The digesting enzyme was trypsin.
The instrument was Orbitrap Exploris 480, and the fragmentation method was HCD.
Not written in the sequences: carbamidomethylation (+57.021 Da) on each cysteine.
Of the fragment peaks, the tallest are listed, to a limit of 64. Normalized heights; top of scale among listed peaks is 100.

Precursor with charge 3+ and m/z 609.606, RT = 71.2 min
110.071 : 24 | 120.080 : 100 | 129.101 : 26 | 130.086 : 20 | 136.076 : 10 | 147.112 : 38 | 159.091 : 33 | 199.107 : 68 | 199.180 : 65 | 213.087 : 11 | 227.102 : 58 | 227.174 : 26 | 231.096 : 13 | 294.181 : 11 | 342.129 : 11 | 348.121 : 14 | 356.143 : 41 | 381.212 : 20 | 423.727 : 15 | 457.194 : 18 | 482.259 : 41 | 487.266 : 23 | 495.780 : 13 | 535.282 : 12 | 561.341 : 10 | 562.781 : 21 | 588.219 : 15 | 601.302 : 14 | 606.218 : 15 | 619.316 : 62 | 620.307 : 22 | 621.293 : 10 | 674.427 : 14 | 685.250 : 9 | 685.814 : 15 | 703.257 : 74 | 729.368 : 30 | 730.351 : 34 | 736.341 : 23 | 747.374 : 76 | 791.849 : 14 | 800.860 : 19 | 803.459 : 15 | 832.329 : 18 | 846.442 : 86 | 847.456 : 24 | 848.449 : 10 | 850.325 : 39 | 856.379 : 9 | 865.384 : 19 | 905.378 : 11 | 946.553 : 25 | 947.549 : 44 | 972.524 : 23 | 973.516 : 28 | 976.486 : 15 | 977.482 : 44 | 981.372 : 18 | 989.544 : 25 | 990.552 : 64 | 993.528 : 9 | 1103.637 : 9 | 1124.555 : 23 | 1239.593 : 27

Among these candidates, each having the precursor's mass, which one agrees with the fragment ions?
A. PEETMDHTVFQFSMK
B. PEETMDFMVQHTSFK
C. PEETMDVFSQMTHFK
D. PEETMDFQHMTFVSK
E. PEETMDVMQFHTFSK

Select B (PEETMDFMVQHTSFK). Counting the matched b and y ions gives 12 for A, 22 for B, 13 for C, 14 for D and 15 for E.

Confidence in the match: near certain, 99%
Assigned peaks: H immonium = 110.071 | F immonium = 120.080 | y(1)-H2O = 129.101 | y(1)-NH3 = 130.086 | y(1) = 147.112 | a(2) = 199.107 | internal ET-H2O = 213.087 | b(2) = 227.102 | internal ET = 231.096 | y(2) = 294.181 | internal TMD = 348.121 | b(3) = 356.143 | y(3) = 381.212 | y(7)++ = 423.727 | b(4) = 457.194 | y(4) = 482.259 | y(9)++ = 562.781 | y(5)-H2O = 601.302 | y(5) = 619.316 | b(6)-H2O = 685.250 | y(11)++ = 685.814 | b(6) = 703.257 | y(6)-H2O = 729.368 | y(6)-NH3 = 730.351 | y(12)++ = 736.341 | y(6) = 747.374 | y(13)-H2O++ = 791.849 | y(13)++ = 800.860 | b(7)-H2O = 832.329 | y(7) = 846.442 | b(7) = 850.325 | y(14)-H2O++ = 856.379 | y(14)++ = 865.384 | y(8) = 977.482 | b(8) = 981.372 | y(9) = 1124.555 | y(10) = 1239.593